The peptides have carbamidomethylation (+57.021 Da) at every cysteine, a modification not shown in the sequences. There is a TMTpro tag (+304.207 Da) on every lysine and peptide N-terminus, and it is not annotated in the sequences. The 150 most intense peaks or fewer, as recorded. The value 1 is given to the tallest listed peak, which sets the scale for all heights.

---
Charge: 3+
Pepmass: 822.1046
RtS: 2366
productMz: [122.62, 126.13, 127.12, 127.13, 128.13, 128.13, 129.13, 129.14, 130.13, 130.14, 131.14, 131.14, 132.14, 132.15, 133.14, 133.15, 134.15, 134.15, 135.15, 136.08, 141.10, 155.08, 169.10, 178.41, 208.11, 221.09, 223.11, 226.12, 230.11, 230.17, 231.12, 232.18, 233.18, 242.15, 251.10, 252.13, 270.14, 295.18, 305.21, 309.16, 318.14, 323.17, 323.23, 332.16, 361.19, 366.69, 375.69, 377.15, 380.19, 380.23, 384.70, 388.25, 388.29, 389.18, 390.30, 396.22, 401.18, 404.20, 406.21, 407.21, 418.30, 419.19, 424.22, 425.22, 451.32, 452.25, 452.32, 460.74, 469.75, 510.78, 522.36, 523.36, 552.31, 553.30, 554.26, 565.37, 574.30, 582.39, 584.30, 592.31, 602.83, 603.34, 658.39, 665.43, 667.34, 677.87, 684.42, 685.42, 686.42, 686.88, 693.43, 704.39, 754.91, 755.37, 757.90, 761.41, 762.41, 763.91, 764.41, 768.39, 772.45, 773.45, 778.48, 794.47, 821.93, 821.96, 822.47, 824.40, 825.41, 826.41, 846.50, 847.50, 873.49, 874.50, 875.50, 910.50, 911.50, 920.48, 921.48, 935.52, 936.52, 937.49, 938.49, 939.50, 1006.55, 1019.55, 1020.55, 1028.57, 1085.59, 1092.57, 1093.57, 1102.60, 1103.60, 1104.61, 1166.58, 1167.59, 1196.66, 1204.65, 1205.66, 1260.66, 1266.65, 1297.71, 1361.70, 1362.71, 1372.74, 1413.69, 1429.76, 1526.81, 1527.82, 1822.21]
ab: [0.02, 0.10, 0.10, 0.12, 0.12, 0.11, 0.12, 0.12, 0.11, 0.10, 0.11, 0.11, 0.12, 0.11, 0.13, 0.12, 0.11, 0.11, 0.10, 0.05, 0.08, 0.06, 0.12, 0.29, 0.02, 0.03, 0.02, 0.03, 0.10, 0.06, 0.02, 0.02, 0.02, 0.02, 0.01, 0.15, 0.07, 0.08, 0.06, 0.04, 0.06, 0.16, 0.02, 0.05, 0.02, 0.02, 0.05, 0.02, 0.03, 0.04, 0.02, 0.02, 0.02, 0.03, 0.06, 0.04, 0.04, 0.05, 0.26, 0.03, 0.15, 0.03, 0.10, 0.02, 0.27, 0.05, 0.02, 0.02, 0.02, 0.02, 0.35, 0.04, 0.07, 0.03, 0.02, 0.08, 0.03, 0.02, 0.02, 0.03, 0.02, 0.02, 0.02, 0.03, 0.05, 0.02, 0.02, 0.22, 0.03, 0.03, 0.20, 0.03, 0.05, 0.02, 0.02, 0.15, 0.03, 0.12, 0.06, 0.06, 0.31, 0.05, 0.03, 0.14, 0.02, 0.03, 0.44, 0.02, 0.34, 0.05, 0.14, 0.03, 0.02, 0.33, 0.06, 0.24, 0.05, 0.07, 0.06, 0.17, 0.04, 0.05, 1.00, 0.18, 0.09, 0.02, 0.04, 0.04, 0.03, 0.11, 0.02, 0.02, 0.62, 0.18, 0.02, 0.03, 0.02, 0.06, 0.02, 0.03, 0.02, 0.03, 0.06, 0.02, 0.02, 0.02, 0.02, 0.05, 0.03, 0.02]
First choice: M[Oxidation]TNTGLPGPATPAYSYAK (0.99)
Formula: C98[13C]14H176N22[15N]4O33S; Theoretical neutral mass: 2463.2965 Da; Intensity explained: 73%; Bonds covered: 16 of 17; Protein match: CTTNBP2 N-terminal-like protein (CTTNBP2NL, Q9P2B4); Species: Homo sapiens; Precursor neutral mass: 2463.292 Da
Fragment matches:
| m/z | ion |
|---|---|
| 451.32 | y1 |
| 522.36 | y2 |
| 685.42 | y3 |
| 772.45 | y4 |
| 935.52 | y5 |
| 1006.55 | y6 |
| 1103.60 | y7 |
| 552.31 | y7²⁺ |
| 1204.65 | y8 |
| 602.83 | y8²⁺ |
| 1372.74 | y10 |
| 686.88 | y10²⁺ |
| 1429.76 | y11 |
| 1526.81 | y12 |
| 763.91 | y12²⁺ |
| 452.25 | b1 |
| 553.30 | b2 |
| 667.34 | b3 |
| 768.39 | b4 |
| 825.41 | b5 |
| 938.49 | b6 |
| 1092.57 | b8 |
| 1260.66 | b10 |
| 1361.70 | b11 |
| 1085.59 | y7-H2O |
| 677.87 | y10-H2O²⁺ |
| 754.91 | y12-H2O²⁺ |
| 603.34 | b3-CH4SO |
| 704.39 | b4-CH4SO |
| 761.41 | b5-CH4SO |
| 874.50 | b6-CH4SO |
| 920.48 | b6-H2O |
| 1028.57 | b8-CH4SO |
| 1196.66 | b10-CH4SO |
| 1297.71 | b11-CH4SO |
| 910.50 | a6 |
| 141.10 | PA-CO internal |
| 155.08 | PG internal |
| 169.10 | PA internal |
| 223.11 | YS-CO internal |
| 226.12 | GPA internal |
| 251.10 | YS internal |
| 252.13 | PGP internal |
| 270.14 | PAT internal |
| 323.17 | PGPA internal |
| 332.16 | PAY internal |
| 419.19 | PAYS internal |
| 424.22 | PGPAT internal |
| 136.08 | Imm-Y |
| 305.21 | cleaved tag |
| 126.13 | reporter |
| 127.12 | reporter |
| 127.13 | reporter |
| 128.13 | reporter |
| 128.13 | reporter |
| 129.13 | reporter |
| 129.14 | reporter |
| 130.13 | reporter |
| 130.14 | reporter |
| 131.14 | reporter |
| 131.14 | reporter |
| 132.14 | reporter |
| 132.15 | reporter |
| 133.14 | reporter |
| 133.15 | reporter |
| 134.15 | reporter |
| 134.15 | reporter |
| 135.15 | reporter |
| 425.22 | PGPAT internal+i |
| 452.32 | y1+i |
| 523.36 | y2+i |
| 686.42 | y3+i |
| 762.41 | b5-CH4SO+i |
| 764.41 | y12²⁺+i |
| 773.45 | y4+i |
| 826.41 | b5+i |
| 875.50 | b6-CH4SO+i |
| 911.50 | a6+i |
| 921.48 | b6-H2O+i |
| 936.52 | y5+i |
| 939.50 | b6+i |
| 1093.57 | b8+i |
| 1104.61 | y7+i |
| 1205.66 | y8+i |
| 1362.71 | b11+i |
| 1527.82 | y12+i |

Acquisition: Organism: Homo sapiens. Sample details: strain: HCT116; material: cell lysate; extract: soluble fraction after 48-58 °C heat gradient; multiplexed treatments: water control, O-acetyl-ADP-ribose, ADP-ribose, nicotinamide, NAD, AMP (1 mM each). Protease used: trypsin. Instrument = Orbitrap Fusion Lumos; fragmentation = HCD.